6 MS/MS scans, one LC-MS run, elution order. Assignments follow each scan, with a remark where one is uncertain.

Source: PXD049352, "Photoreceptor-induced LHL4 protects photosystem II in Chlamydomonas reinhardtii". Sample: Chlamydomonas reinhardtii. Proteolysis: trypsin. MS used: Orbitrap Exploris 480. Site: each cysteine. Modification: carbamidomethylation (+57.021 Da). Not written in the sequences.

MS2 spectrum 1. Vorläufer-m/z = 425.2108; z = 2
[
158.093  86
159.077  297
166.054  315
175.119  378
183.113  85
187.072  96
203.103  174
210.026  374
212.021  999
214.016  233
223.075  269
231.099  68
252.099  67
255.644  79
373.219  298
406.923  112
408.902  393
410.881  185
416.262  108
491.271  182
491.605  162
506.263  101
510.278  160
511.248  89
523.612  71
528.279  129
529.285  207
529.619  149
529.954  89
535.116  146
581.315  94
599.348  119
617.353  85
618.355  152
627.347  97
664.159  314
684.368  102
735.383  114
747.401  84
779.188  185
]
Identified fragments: {"166.05": "y1", "159.08": "y2-CH4SO", "223.08": "y2", "528.28": "b5", "599.35": "a6", "684.37": "b7", "627.35": "b6", "511.25": "b5-NH3"}
Peptide: KGDLNVGM[+15.9949]
How sure: 0.60
Other contenders: nothing close
Observed mass: 848.407 Da

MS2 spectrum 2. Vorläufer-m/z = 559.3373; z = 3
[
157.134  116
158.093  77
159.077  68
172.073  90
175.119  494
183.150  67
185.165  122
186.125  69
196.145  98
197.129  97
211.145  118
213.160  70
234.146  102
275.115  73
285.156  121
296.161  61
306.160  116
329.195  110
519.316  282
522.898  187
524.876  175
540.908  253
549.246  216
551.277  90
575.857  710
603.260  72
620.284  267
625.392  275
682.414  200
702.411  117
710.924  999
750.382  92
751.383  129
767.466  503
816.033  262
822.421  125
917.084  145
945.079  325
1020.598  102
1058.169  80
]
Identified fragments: nothing assigned
Peptide: not identified
Observed mass: 1674.990 Da

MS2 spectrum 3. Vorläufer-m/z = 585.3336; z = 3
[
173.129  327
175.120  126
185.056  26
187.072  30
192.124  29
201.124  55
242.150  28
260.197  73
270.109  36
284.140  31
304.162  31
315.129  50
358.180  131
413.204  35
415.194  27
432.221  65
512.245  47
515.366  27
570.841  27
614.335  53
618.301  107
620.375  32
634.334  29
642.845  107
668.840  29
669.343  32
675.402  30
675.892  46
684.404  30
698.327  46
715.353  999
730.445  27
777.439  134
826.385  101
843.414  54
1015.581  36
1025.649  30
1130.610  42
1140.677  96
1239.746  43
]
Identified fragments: {"173.13": "a2", "777.44": "y14²⁺", "175.12": "y1", "1140.68": "y10", "201.12": "b2", "315.13": "int. DAQ", "675.89": "y12-NH3²⁺", "1239.75": "y11", "270.11": "int. SAE[-18.0106]", "620.38": "y11²⁺", "1025.65": "y9", "675.40": "y12-H2O²⁺", "684.40": "y12²⁺", "515.37": "y4", "570.84": "y10²⁺"}
Peptide: SLDAQVDKISAE[-18.0106]VLKR
How sure: 0.25
Other contenders: SLDAQVDKIS[-18.0106]AEVLKR [0.10]
Same sequence; the site is what is uncertain.
Observed mass: 1752.979 Da

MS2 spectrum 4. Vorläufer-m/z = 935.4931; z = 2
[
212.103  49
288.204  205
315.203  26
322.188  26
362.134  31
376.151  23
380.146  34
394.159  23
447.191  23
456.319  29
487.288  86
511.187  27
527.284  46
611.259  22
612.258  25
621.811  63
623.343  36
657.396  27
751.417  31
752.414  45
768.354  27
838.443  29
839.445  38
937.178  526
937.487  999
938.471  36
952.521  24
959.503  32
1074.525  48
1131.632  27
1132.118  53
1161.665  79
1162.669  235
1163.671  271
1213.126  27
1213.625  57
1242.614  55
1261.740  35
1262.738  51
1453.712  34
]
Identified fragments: nothing assigned
Peptide: unknown
Observed mass: 1868.972 Da

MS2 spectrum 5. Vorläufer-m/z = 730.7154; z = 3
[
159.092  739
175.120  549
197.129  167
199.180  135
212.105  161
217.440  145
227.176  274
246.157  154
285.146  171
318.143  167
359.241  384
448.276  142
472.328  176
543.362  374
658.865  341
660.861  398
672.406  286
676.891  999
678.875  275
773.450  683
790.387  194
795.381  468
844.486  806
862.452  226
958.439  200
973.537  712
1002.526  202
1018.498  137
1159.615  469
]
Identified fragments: {"844.49": "y8", "159.09": "imm(W)", "973.54": "y9", "773.45": "y7", "175.12": "y1", "1159.62": "y10", "359.24": "y3", "543.36": "y5", "672.41": "y6", "227.18": "int. LL", "472.33": "y4", "197.13": "b2-H2O", "246.16": "y2", "199.18": "int. LL-CO"}
Peptide: LTSDMAVAAGLWEATEALLAR at M+1
How sure: 0.99
Other contenders: nothing close
Chemical formula: C96H157N25O31S
Explained intensity: 58%
Backbone bonds with an ion: 10 of 20
Protein's organism: Chlamydomonas reinhardtii
Observed mass: 2189.124 Da (M+1 peak)
Order taken from the database: L1-L11

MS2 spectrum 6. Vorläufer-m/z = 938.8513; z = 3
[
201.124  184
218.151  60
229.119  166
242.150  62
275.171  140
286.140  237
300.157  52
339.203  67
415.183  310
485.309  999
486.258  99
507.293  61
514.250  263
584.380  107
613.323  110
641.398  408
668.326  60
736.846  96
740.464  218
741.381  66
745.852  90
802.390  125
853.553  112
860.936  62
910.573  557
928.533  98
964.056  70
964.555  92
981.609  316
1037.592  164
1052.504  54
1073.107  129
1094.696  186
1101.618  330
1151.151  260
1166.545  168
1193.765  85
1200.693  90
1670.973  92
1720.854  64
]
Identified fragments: nothing assigned
Peptide: unidentified
Observed mass: 2813.532 Da